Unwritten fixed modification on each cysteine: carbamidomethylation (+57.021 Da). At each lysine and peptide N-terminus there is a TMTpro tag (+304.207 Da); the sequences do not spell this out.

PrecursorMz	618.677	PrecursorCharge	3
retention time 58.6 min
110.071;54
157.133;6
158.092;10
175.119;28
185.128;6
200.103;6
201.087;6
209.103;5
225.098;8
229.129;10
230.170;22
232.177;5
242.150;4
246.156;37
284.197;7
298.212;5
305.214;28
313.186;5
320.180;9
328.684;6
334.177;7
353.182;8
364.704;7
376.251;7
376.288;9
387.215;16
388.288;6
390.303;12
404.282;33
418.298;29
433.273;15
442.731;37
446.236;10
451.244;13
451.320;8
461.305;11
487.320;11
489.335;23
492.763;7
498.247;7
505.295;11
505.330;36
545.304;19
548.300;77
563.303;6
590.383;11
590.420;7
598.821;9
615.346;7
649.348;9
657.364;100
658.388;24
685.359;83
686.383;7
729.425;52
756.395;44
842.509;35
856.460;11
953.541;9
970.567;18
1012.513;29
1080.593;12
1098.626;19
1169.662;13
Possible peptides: {"QDHAQQLAIVAEAR": "secure"}
PTMs: only the fixed ones
Formula: C73[13C]7H133N23[15N]2O25
Share of listed intensity explained: 70%
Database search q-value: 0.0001
Protein: Nuclear mitotic apparatus protein 1 (Numa1, E9Q7G0)
Protein positions: 573-586
Peak labels: [(657.364, "a3"), (685.359, "b3"), (548.300, "b2"), (110.071, "imm(H)"), (729.425, "y7"), (756.395, "b4"), (442.731, "b5 2+"), (246.156, "y2"), (842.509, "y8"), (1012.513, "b6"), (305.214, "intact tag"), (175.119, "y1"), (658.388, "y6"), (1098.626, "y10"), (545.304, "y5"), (970.567, "y9"), (433.273, "b1"), (1169.662, "y11"), (446.236, "y4"), (229.129, "y2-NH3"), (158.092, "y1-NH3"), (953.541, "y9-NH3"), (598.821, "b8 2+"), (334.177, "b3-H2O 2+"), (284.197, "int(AIV)"), (498.247, "b6-NH3 2+"), (185.128, "int(LA)"), (563.303, "b7 2+"), (200.103, "int(AQ)"), (157.133, "int(LA-CO)"), (201.087, "int(AE)"), (209.103, "int(HA)"), (298.212, "int(LAI)"), (313.186, "int(QLA)"), (242.150, "int(QL)")]

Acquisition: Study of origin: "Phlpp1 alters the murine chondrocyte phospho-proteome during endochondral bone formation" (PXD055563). Species: Mus musculus. Digested with trypsin. The peptides were measured on Orbitrap Fusion Lumos.